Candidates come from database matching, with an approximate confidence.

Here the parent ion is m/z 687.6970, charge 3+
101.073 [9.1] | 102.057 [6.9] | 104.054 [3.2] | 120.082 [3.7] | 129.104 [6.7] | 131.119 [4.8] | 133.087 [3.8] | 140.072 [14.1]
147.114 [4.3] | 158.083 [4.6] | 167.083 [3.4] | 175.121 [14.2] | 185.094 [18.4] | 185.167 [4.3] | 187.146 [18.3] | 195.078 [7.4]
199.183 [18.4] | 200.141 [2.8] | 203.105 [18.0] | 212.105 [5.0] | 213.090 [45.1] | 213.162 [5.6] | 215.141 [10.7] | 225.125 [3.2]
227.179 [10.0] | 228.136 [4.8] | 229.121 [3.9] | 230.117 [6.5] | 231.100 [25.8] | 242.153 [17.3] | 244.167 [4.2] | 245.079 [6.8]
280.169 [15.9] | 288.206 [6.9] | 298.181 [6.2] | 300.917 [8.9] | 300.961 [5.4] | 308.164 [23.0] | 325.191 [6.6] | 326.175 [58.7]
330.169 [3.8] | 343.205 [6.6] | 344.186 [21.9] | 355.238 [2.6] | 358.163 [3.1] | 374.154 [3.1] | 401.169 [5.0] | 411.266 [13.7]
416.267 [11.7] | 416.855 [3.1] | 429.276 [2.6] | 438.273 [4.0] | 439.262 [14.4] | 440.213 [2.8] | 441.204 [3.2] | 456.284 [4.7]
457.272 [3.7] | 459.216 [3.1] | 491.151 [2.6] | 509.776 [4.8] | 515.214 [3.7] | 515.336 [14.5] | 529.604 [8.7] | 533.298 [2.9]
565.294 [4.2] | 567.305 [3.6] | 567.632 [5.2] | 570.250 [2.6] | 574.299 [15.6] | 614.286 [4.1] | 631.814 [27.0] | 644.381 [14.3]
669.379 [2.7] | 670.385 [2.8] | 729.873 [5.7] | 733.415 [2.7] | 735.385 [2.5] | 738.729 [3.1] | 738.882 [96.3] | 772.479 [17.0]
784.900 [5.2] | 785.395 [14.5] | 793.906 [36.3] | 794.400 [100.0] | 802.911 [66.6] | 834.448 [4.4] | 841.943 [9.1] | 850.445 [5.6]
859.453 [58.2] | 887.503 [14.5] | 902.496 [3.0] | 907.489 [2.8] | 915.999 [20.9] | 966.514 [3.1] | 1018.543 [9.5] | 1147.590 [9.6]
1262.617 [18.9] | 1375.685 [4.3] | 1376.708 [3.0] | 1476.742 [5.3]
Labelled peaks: 175.121 y1; 288.206 y2; 416.267 y3; 515.336 y4; 644.381 y5; 772.479 y6; 887.503 y7; 1018.543 y8; 509.776 y8^2; 1147.590 y9; 574.299 y9^2; 1262.617 y10; 631.814 y10^2; 1476.742 y12; 738.882 y12^2; 802.911 y13^2; 859.453 y14^2; 915.999 y15^2; 966.514 y16^2; 231.100 b2; 344.186 b3; 457.272 b4; 565.294 y9-H2O^2; 729.873 y12-H2O^2; 793.906 y13-H2O^2; 794.400 y13-NH3^2; 850.445 y14-H2O^2; 907.489 y15-NH3^2; 213.090 b2-H2O; 326.175 b3-H2O; 439.262 b4-H2O; 102.057 a1; 203.105 a2; 429.276 a4; 187.146 int(TL-CO); 199.183 int(LL-CO); 200.141 int(VQ-CO); 212.105 int(QT-H2O); 215.141 int(TL); 227.179 int(LL); 228.136 int(VQ); 229.121 int(ID); 230.117 int(QT); 242.153 int(LQ); 245.079 int(DE); 330.169 int(TID); 355.238 int(LLQ); 358.163 int(IDE); 456.284 int(TLLQ); 459.216 int(TIDE); 491.151 int(DEMD); 101.073 imm(Q); 104.054 imm(M)
Proposed peptide: ETLLQTIDEMDKEVQIR (prob. 99%)
Chemical formula: C87H149N23O32S; Calculated mass: 2060.0460 Da; Precursor mass error: +11.2 ppm; Matched intensity: 76%; Bond coverage: 15 of 16; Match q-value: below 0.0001

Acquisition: Conditions of this sample: material: bacterial cells; medium: meat simulation medium; time: exponential growth phase. Enzyme: trypsin. Mass spectrometer: Q Exactive HF-X. Fragmentation method: HCD.